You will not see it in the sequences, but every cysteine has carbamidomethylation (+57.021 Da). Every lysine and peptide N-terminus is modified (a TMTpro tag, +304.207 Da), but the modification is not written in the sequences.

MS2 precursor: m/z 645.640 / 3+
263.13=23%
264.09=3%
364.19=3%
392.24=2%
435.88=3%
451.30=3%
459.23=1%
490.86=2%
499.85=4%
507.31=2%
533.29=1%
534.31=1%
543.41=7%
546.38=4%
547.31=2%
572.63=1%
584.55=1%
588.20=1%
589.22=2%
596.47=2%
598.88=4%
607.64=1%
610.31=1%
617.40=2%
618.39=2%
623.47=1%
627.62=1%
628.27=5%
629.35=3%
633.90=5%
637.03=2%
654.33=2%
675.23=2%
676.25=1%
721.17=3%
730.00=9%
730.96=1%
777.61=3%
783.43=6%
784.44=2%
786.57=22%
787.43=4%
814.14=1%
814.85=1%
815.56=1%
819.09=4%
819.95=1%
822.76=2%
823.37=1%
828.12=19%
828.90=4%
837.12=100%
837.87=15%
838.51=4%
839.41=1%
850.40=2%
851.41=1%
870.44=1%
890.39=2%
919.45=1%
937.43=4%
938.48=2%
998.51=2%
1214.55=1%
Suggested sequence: AMFESQSEDELTPF
ID confidence: 90%
Alternatives: none close
Modifications: only the fixed ones
Theoretical neutral mass: 1933.8940 Da
Bond coverage: 7 of 13
Species: Homo sapiens
Termini: one end was not made by the enzyme
Residues the ladder does not order: A1-F3, S5-Q6, E8-E10, P13-F14
Labelled peaks: 263.13: y2 | 364.19: y3 | 850.40: y7 | 937.43: y8 | 654.33: b3 | 783.43: b4 | 998.51: b6 | 543.41: b7^2 | 730.00: b10^2 | 786.57: b11^2 | 837.12: b12^2 | 598.88: b8-18^2 | 828.12: b12-18^2 | 784.44: b4 13C | 851.41: y7 13C | 938.48: y8 13C

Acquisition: Sample species: Homo sapiens. The sample: material: retina (macular punch inferior to fovea); mixed in multiplex: post-mortem interval 12 h and 18 h, 7 donors; fraction: high pH fraction 20% acetonitrile. Proteins were cut into peptides with trypsin. Spectra were acquired by CID fragmentation; the instrument was Orbitrap Eclipse. Fragments were measured at unit resolution, so match them within 0.5 m/z.